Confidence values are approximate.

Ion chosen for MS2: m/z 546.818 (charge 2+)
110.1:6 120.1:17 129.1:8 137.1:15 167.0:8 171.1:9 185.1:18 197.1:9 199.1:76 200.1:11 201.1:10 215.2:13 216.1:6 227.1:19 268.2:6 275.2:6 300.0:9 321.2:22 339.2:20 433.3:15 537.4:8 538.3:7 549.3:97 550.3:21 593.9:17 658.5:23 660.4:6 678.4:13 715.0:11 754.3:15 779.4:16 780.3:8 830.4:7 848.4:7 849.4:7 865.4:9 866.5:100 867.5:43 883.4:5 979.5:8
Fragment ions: y1 (185.1), y3 (339.2), y5 (549.3), y5^2 (275.2), y6 (678.4), y7 (779.4), y8 (866.5), y9 (979.5), b2 (227.1), b7 (754.3), y1-18 (167.0), y3-18 (321.2), y6-18 (660.4), y8-18 (848.4), a2 (199.1), y5 isotope (550.3), y7 isotope (780.3), y8 isotope (867.5)
Candidate: IISTEPLPGR(+10.01)
ID confidence: very high, 99%
Runners-up: -
Mods: a heavy SILAC label on R10 | Explained intensity: 69% | Protein: La-related protein 7 (LARP7, Q4G0J3) | Order not fixed by the main ion series: P6-L7, P8-G9

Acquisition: Sample: Homo sapiens. The instrument in this experiment was Orbitrap Fusion. The fragment scans are low resolution (about ±0.5 m/z).